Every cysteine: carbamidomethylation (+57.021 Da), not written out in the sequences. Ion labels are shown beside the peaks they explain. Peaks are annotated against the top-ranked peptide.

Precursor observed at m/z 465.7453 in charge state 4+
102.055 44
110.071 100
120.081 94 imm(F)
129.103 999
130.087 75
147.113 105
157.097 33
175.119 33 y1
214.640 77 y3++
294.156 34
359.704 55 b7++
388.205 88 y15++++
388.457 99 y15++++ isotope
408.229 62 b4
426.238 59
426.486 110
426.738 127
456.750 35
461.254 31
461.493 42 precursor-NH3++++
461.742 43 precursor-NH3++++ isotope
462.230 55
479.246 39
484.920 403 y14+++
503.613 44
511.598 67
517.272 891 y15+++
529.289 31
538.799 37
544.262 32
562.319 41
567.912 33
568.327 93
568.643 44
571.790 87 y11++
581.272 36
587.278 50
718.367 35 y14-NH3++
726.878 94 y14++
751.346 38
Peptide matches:
* (pyro)-QAKPPGRPFGGPSGDRPR (0.90)
Molecular formula: C81H126N28O23
Calculated monoisotopic mass: 1858.9551 Da
Error: -1.6 ppm
Backbone bonds with an ion: 5 of 17
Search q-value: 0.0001
Neutral mass: 1858.952 Da
Residues whose order the peaks leave open: Q1-K3, P5-R7, P8-D15, R16-P17

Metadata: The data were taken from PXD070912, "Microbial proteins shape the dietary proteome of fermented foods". Digestion: trypsin. Instrument: Orbitrap Exploris 480, HCD.